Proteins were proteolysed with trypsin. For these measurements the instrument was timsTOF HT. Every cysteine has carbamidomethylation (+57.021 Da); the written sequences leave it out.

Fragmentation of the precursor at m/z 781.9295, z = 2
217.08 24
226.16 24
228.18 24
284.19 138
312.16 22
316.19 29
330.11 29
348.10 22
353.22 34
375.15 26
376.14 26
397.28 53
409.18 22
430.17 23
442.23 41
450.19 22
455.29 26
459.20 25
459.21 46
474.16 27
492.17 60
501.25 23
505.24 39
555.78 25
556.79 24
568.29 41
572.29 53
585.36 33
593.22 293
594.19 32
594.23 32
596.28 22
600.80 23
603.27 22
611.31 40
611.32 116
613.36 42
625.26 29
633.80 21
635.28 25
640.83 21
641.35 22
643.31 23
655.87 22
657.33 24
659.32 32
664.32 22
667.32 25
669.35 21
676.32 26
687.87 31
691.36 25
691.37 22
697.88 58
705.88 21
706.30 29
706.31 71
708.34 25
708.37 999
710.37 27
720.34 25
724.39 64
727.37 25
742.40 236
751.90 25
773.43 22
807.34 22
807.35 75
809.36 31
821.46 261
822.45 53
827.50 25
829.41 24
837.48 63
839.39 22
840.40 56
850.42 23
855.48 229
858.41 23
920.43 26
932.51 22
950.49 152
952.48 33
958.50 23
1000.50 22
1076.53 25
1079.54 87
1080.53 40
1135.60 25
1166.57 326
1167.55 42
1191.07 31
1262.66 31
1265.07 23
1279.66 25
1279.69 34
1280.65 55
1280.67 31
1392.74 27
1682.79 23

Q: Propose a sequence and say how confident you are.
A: AVLLSEELPPFYGK
How sure: 0.99
Lower-ranked matches: none

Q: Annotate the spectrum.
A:
217.08: int(SE)
284.19: b3
397.28: b4
459.21: int(LSEE)
505.24: int(PPFY)
585.36: a6
611.32: y5
613.36: b6
687.87: y12-18^2
708.37: y6
724.39: b7-18
742.40: b7
773.43: prec-17^2
821.46: y7
837.48: b8-18
855.48: b8
950.49: y8
1079.54: y9
1166.57: y10
1279.66: y11
1280.67: y11 iso1
1392.74: y12